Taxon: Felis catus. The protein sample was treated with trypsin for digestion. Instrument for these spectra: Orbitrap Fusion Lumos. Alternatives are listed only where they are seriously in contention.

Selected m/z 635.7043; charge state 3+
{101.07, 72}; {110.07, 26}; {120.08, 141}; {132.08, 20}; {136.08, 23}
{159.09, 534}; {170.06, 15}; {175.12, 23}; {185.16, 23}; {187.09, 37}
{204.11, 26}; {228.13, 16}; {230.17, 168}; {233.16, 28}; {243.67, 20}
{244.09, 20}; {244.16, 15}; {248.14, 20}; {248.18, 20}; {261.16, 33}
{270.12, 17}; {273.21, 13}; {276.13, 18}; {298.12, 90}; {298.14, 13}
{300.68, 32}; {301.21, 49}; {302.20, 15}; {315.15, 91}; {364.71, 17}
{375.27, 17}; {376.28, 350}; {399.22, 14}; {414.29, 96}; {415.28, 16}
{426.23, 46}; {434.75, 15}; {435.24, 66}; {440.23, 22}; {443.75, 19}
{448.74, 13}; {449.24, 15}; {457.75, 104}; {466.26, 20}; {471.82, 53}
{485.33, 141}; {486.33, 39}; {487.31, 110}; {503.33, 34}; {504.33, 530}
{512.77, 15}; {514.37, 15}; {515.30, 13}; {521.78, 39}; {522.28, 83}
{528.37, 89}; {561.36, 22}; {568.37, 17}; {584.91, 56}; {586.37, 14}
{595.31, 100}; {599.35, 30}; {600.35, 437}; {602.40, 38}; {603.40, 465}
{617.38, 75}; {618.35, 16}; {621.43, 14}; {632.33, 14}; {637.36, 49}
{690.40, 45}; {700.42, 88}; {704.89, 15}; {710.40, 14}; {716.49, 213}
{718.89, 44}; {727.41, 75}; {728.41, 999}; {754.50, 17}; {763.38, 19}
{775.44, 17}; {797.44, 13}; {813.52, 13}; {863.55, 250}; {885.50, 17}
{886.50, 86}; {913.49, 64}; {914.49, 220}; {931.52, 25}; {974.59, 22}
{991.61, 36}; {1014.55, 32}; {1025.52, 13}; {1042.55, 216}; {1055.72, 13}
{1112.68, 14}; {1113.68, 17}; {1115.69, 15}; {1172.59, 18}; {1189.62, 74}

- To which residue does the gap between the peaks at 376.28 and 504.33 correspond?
  A gap of 128.05 fits glutamine (Q), residue mass 128.06.

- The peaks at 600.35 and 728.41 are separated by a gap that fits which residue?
  The observed gap, 128.06, agrees with the residue mass of glutamine (Q), 128.06.

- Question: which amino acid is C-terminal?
  Lysine (K).

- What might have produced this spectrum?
  [TMT6plex]-ALADQWQFLVQK[TMT6plex]
Estimated confidence: 99%

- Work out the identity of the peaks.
  101.07 imm Q | 120.08 imm F | 159.09 imm W | 228.13 internal VQ | 230.17 tag ion | 233.16 internal FL-CO | 244.09 internal DQ | 244.16 y2-NH3²⁺ | 248.14 internal QF-CO | 261.16 internal FL | 273.21 a1 | 276.13 internal QF | 301.21 b1 | 302.20 y3²⁺ | 315.15 internal QW | 376.28 y1 | 414.29 b2 | 485.33 b3 | 486.33 y2-H2O | 487.31 y2-NH3 | 504.33 y2 | 586.37 y3-NH3 | 600.35 b4 | 603.40 y3 | 700.42 a5 | 710.40 b5-H2O | 716.49 y4 | 728.41 b5 | 863.55 y5 | 886.50 a6 | 914.49 b6 | 974.59 y6-NH3 | 991.61 y6 | 1014.55 a7 | 1025.52 b7-NH3 | 1042.55 b7 | 1172.59 b8-NH3 | 1189.62 b8

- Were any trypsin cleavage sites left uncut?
  Zero missed sites.

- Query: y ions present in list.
  y1, y2, y3, y4, y5 and y6.

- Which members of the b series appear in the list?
  b1, b2, b3, b4, b5, b6, b7 and b8.